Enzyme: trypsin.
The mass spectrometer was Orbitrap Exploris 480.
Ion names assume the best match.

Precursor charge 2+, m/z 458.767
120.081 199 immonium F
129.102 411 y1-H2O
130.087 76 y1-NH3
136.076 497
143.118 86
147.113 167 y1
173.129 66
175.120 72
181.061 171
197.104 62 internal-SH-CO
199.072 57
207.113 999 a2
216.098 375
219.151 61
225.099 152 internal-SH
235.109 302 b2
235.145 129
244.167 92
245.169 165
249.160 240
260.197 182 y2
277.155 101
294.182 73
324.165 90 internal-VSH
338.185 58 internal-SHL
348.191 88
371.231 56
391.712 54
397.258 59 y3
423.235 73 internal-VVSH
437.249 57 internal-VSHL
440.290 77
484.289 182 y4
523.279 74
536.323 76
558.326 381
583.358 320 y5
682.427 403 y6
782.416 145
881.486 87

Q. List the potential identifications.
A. SFVVSHLK, probability 0.99
Likely co-fragmented peptide: SQLYVSHPLSNK [z=3] - 216.10 [b2] | 348.19 [y3] | 558.33 [y5] | 782.42 [y7] | 881.49 [y8]